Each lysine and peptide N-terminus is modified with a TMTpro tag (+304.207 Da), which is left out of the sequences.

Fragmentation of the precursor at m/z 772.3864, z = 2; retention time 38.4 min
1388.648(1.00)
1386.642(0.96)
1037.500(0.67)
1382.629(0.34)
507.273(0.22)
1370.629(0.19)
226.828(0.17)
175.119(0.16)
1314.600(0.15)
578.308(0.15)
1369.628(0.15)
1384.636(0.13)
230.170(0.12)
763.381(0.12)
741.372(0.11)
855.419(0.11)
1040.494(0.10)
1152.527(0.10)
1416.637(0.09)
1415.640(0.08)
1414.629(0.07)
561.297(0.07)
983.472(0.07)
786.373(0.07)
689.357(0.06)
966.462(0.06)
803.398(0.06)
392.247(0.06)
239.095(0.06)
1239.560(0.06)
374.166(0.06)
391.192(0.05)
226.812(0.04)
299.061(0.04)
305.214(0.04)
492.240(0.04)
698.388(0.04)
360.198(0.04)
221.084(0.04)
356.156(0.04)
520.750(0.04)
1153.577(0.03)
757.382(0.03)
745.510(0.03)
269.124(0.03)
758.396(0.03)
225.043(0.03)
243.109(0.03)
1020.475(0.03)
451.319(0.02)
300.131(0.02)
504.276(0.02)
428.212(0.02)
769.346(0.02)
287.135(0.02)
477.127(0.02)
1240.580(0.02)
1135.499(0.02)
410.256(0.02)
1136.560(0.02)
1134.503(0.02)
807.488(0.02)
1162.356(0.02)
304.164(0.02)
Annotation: y1 = 175.119, y2-NH3 = 287.135, internal-NQG = 300.131, y2 = 304.164, intact tag = 305.214, y3-NH3 = 374.166, y3 = 391.192, b1 = 392.247, y4 = 504.276, b2 = 507.273, y5 = 561.297, b3 = 578.308, y6 = 689.357, b4 = 741.372, precursor-H2O++ = 763.381, y7-NH3 = 786.373, y7 = 803.398, b5 = 855.419, y8 = 966.462, b6 = 983.472, y9-NH3 = 1020.475, y9 = 1037.500, b7 = 1040.494, y10-NH3 = 1135.499, b8-NH3 = 1136.560, y10 = 1152.527, b8 = 1153.577
Hits:
  SDAYNQGLSER (very high, 99%)
Modified residues: only the fixed ones
Formula: C58[13C]7H103N17[15N]2O24
Matched intensity: 37%
Measured neutral mass: 1542.758 Da
Order not shown by the fragments: none

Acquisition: Protease used: trypsin. Tandem mass spectra were obtained on Orbitrap Fusion Lumos.